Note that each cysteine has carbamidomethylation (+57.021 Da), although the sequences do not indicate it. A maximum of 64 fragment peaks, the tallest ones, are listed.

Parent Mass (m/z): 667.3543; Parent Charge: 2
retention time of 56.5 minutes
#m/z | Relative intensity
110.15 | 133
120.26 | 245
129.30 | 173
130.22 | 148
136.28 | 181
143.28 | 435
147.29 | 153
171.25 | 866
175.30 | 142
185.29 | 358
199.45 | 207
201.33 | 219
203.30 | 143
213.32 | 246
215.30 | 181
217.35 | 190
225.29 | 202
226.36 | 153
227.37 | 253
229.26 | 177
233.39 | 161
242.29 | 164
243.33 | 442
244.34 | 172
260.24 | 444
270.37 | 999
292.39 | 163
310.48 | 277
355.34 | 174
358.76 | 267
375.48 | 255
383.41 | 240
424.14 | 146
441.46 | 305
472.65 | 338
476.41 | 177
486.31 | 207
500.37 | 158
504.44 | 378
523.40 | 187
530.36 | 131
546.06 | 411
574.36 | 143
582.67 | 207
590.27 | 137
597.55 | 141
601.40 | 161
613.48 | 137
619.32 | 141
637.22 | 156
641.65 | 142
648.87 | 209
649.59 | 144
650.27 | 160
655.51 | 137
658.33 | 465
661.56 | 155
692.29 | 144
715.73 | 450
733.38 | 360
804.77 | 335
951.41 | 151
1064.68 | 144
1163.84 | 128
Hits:
* AVVIFANDEDIK, probability 0.99
Theoretical neutral mass: 1332.6925 Da
Precursor error: +1.1 ppm
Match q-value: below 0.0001
Source protein: Metabotropic glutamate receptor 7 (Grm7, Q68ED2)
Position in protein: 282-293
Protein's organism: Mus musculus
Measured neutral mass: 1332.694 Da
Residues whose order the peaks leave open: A1-V2
Explained peaks:
immonium F	120.26
y1-H2O	129.30
a2	143.28
y1	147.29
b2	171.25
a3 or y2-H2O	242.29
y2-NH3	243.33
y2	260.24
b3	270.37
a4	355.34
y3	375.48
b4	383.41
y8++	476.41
y4	504.44
b5	530.36
y10++	582.67
b6 or y5-H2O	601.40
y5	619.32
parent-H2O++	658.33
b7	715.73
y6	733.38
y7	804.77
y8	951.41
y9	1064.68
y10	1163.84

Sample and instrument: The sample was prepared from Mus musculus. Sample conditions: material: retina; genotype: RhoP23H/WT heterozygous; health: retinitis pigmentosa model (autosomal dominant). The digest was prepared with trypsin. Instrument: Orbitrap Fusion Lumos (fragmentation by HCD). The fragment scans are low resolution (about ±0.5 m/z).